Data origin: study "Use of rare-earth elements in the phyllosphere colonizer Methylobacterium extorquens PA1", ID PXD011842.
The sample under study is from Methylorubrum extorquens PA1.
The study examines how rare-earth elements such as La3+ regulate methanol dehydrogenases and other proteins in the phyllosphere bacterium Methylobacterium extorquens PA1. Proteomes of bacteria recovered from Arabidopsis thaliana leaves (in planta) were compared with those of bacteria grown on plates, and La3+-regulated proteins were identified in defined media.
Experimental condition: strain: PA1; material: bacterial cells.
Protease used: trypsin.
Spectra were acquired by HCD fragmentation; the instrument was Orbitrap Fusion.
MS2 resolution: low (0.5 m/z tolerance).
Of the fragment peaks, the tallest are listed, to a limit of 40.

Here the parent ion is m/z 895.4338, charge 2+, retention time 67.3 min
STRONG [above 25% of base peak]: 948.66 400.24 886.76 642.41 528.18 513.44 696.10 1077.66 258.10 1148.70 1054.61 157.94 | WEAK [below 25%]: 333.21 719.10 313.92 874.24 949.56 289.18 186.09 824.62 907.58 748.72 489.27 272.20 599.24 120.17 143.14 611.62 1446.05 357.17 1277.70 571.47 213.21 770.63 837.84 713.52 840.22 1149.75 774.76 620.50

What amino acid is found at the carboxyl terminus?
Arginine, written R.

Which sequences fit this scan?
[+43.0058]-VEQLEAEPSAMMQKR
Conf.: strong, 90%
Other candidates: none

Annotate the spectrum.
{"143.14": "b1", "272.20": "b2", "400.24": "b3", "513.44": "b4", "642.41": "b5", "696.10": "y12++", "713.52": "b6", "824.62": "y14++ or b7-H2O", "886.76": "prec-H2O++", "948.66": "y8", "949.56": "y8 13C", "1077.66": "y9", "1148.70": "y10", "1149.75": "y10 13C", "1277.70": "y11"}

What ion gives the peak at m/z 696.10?
Identity of m/z 696.10: y12++ - the last 12 residues (LEAEPSAMMQKR), charge 2+.

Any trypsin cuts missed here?
Yes, 1: after K14.

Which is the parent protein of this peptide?
Small ribosomal subunit protein bS6 (rpsF, A9W8G4), residues 93 to 107.

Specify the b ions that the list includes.
b1, b2, b3, b4, b5 and b6.